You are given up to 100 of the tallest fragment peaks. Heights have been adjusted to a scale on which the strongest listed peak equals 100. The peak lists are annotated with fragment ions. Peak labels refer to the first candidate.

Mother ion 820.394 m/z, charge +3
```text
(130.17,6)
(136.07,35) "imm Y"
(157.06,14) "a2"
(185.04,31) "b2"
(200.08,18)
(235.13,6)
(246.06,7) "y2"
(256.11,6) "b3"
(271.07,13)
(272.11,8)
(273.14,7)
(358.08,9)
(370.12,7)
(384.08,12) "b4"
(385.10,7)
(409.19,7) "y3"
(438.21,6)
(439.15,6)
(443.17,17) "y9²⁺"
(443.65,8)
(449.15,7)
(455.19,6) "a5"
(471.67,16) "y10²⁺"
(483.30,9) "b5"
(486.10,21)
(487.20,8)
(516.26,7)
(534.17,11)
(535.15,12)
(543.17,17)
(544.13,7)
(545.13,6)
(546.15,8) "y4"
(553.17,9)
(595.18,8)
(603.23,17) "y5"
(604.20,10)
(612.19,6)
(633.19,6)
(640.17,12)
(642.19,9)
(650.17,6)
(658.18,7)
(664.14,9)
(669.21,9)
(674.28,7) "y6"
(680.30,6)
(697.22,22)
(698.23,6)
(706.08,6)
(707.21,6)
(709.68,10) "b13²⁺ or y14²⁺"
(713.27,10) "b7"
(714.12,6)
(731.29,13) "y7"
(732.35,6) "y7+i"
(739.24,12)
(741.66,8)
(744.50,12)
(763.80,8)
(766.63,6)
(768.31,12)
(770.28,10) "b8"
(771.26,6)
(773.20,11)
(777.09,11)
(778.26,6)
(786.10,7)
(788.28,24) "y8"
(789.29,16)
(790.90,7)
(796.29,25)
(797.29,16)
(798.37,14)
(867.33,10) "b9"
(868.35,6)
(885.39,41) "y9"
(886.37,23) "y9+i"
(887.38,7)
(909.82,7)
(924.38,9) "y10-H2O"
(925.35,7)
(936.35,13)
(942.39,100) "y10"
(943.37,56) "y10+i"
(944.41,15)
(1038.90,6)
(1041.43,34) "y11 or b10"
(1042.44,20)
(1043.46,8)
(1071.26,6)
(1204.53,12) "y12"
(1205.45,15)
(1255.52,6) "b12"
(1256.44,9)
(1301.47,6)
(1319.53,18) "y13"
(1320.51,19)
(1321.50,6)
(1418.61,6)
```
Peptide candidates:
1) IAAQVDDGPC(+71.04)VDYVGPGGAGHYVK (prob. 0.80)
2) something else (prob. 0.20)

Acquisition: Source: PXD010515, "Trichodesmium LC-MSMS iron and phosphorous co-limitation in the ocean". Sample from Trichodesmium erythraeum IMS101. Sample conditions: strain: IMS101. The peptides result from digestion with trypsin. Instrument | Orbitrap Fusion. MS2 resolution: low (0.5 m/z tolerance).